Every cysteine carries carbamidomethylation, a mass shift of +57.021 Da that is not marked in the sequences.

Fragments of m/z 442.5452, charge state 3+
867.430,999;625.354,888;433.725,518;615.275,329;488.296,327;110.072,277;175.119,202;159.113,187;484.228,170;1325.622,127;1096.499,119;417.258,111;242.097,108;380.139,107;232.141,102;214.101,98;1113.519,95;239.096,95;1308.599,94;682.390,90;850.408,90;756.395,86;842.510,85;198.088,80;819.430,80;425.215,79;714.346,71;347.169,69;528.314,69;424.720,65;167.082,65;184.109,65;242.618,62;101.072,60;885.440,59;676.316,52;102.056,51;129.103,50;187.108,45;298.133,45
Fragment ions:
175.119: y1 +R
232.141: y2 +G
347.169: y3 +D
484.228: y4 +H
242.618: y4 2+
615.275: b5
714.346: b6 +V
298.133: y5-NH3 2+
1325.622: precursor
101.072: Q immonium
102.056: E immonium
110.072: H immonium
Sequence: VRDEDVQHDGR
Assignment confidence: very high
Modifications: none
Formula: C52H84N20O21
Calculated mass: 1324.6120 Da
Precursor mass error: +1.3 ppm
Share of listed intensity explained: 25%
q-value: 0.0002
Source protein: Quinone-dependent D-lactate dehydrogenase (dld, A0A7H8UG69)
Protein positions: 211-221
Observed mass: 1324.614 Da
Order not shown by the fragments: V1-D5

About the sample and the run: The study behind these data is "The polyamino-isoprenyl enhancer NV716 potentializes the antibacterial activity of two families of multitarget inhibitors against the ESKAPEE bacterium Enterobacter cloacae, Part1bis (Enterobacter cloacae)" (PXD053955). The sample originates from Enterobacter cloacae. Recorded for this sample: strain: ATCC 23355; material: cell lysate; extract: streptavidin enrichment of click-labelled proteins. Digestion: trypsin. Data acquired on Q Exactive Plus. Charge deconvolution was applied to those fragments whose charge was readable.